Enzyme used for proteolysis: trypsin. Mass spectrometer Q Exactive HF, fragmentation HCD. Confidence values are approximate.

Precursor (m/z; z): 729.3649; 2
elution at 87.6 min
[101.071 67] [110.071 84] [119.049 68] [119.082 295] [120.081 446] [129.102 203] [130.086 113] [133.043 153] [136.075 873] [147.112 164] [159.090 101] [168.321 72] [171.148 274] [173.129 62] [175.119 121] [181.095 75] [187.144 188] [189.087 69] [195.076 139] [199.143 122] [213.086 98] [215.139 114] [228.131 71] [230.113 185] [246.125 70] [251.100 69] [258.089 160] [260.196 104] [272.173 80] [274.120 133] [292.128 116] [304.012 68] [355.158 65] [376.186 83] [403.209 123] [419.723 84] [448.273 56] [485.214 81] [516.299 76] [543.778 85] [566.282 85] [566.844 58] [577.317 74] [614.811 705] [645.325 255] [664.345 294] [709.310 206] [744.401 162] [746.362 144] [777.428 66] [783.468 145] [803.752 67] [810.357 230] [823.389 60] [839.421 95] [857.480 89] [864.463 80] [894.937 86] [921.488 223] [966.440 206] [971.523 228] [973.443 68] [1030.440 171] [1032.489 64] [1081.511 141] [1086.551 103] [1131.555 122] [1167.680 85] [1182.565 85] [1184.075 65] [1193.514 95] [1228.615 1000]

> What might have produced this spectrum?
TQPC(cam)NLVELMPR - 99%

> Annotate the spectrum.
101.071,imm(Q)
133.043,imm(C(cam))
175.119,y1
213.086,b2-NH3
230.113,b2
272.173,y2
403.209,y3
485.214,int(PC(cam)NL)
516.299,y4
566.282,y9^2+
614.811,y10^2+
645.325,y5
744.401,y6
857.480,y7
971.523,y8
1131.555,y9
1228.615,y10

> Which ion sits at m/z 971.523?
The peak at m/z 971.523 is assigned to y8, which represents the last 8 residues (NLVELMPR), charge 1+.

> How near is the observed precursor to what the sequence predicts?
Since the calculated m/z is 729.3656, the error works out to -1.0 ppm.

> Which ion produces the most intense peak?
m/z 1228.615 corresponds to y10, i.e. the last 10 residues (PCNLVELMPR), charge 1+.